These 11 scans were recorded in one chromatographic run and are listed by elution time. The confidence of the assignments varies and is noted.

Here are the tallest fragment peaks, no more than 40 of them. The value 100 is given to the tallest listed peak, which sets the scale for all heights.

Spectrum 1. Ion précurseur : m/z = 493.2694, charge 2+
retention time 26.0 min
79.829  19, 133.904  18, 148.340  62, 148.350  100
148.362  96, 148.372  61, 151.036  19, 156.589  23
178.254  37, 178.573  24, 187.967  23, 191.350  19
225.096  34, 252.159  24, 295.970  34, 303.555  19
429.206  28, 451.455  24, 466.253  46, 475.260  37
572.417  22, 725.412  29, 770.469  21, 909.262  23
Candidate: no peptide assigned

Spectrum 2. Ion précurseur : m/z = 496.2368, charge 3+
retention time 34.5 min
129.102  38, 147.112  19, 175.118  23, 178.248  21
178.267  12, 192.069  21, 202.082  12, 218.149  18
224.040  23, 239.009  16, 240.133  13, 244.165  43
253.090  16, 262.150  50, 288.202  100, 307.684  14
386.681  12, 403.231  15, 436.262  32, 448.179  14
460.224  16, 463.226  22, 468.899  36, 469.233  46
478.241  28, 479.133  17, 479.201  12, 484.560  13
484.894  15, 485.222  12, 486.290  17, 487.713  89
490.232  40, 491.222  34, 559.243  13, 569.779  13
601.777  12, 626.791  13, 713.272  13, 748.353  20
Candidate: no reliable match

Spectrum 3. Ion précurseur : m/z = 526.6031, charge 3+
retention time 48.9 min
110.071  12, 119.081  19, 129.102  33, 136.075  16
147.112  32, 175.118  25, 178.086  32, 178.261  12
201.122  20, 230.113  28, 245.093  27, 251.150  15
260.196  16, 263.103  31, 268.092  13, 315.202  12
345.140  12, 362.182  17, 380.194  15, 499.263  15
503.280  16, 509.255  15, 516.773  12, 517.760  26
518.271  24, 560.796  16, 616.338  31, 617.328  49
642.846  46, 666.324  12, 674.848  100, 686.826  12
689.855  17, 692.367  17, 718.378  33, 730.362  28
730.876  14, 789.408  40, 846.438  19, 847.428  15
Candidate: TQDIDNAKEM(+15.99)LRK, probability 0.99
Calculated monoisotopic mass: 1576.7879 Da | Intensity explained: 41% | Backbone bonds with an ion: 6 of 12
Peaks accounted for:
mz,ion
674.848,y11(2+)
617.328,y10(2+)
642.846,y11-CH4SO(2+)
129.102,y1-H2O
147.112,y1
230.113,b2
730.362,y12-NH3(2+)
692.367,y5
560.796,y9(2+)
503.280,y8(2+)
345.140,b3
666.324,y11-NH3(2+)

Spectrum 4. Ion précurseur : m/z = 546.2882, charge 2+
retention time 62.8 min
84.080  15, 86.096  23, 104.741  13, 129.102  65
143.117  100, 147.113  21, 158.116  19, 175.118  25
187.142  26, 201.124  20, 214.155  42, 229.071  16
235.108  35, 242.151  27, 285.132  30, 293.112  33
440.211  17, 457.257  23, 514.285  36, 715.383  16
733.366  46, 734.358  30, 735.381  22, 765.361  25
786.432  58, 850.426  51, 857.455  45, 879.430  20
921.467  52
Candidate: no confident match

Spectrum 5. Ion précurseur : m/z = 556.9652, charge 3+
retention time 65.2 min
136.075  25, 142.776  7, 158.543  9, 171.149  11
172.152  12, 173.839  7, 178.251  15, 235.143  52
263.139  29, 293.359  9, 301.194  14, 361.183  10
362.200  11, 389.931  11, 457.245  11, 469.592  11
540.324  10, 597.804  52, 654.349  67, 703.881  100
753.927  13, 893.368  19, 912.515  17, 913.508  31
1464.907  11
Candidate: unassigned

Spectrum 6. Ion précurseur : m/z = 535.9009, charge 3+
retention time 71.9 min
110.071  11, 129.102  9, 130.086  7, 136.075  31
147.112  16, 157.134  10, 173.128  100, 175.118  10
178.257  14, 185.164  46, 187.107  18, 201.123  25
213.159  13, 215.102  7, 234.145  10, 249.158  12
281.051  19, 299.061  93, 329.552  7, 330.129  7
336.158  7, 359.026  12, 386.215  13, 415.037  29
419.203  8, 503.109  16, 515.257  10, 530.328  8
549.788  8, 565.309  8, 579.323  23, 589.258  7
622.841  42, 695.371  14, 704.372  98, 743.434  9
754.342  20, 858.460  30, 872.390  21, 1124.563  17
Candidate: none found

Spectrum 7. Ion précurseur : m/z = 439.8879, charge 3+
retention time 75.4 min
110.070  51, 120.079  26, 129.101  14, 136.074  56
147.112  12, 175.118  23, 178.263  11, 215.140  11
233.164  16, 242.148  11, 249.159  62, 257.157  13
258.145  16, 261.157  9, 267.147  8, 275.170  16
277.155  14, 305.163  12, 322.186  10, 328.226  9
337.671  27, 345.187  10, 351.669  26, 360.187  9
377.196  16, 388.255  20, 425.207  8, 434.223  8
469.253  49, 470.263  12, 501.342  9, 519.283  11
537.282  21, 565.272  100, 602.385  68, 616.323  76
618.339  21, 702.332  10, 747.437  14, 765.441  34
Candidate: RSTYGHFFFR, probability 0.99
Calculated monoisotopic mass: 1316.6414 Da | Intensity explained: 50% | Backbone bonds with an ion: 6 of 9
Peaks accounted for:
mz,ion
565.272,b5
616.323,y4
136.074,Imm-Y
110.070,Imm-H
469.253,y3
351.669,b6(2+)
120.079,Imm-F
175.118,y1
377.196,y5(2+)
305.163,y2-NH3
702.332,b6
322.186,y2
345.187,b3
425.207,b7(2+)

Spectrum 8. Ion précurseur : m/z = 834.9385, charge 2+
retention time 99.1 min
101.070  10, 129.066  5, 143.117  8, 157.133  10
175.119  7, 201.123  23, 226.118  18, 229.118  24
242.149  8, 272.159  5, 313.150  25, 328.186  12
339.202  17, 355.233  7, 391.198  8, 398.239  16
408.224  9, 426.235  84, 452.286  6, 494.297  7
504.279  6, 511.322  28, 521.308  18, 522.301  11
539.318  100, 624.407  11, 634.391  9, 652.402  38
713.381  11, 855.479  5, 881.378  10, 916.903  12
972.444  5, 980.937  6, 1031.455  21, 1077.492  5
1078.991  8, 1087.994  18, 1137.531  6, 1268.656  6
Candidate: unidentified

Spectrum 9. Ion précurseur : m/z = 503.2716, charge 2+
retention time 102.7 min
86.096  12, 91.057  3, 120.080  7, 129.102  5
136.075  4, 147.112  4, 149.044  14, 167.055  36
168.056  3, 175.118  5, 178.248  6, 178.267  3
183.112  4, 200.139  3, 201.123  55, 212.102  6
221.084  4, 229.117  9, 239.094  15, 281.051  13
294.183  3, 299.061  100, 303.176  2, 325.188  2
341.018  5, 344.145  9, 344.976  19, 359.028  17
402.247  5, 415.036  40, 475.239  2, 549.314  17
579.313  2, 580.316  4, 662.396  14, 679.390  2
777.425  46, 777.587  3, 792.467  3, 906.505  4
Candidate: DIDLFNLR, probability 0.99
Calculated monoisotopic mass: 1004.5291 Da | Intensity explained: 35% | Backbone bonds with an ion: 5 of 7
Peaks accounted for:
mz,ion
201.123,a2
777.425,y6
549.314,y4
662.396,y5
86.096,Imm-L/I
229.117,b2
344.145,b3
120.080,Imm-F
175.118,y1
402.247,y3

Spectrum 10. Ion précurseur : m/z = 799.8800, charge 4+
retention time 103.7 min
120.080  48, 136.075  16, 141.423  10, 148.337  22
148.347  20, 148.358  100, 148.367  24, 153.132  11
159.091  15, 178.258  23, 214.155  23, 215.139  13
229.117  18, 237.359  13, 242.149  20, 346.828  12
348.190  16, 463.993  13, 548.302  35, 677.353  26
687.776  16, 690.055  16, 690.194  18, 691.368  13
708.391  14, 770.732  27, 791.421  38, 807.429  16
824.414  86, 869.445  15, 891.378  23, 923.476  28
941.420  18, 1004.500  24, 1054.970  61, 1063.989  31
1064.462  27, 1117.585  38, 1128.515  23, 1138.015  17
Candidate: unidentified

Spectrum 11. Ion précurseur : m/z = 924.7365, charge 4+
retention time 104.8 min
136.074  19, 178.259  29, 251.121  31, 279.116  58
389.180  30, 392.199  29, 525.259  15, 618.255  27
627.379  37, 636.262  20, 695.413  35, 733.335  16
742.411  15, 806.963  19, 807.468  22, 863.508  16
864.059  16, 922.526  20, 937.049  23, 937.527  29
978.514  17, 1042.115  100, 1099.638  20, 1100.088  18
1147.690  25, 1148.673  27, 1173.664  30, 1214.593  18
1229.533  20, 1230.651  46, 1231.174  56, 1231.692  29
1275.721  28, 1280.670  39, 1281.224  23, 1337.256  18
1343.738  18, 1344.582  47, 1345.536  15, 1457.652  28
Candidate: QEYTNPYQLVDFDPLFISHLGAPKPLHVSLTR, probability 0.90
Calculated monoisotopic mass: 3694.9148 Da | Intensity explained: 33% | Backbone bonds with an ion: 8 of 31
Peaks accounted for:
mz,ion
1042.115,y19(2+)
1230.651,y22(2+)
389.180,internal-PYQ
618.255,b5-H2O
1147.690,y10
937.049,y17(2+)
807.468,y7-H2O
1099.638,y20(2+)
636.262,b5
806.963,y15(2+)
136.074,Imm-Y
863.508,y16(2+)

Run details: The sample: organism: Saccharomyces cerevisiae. Digestion: trypsin. Which fragmentation method? HCD.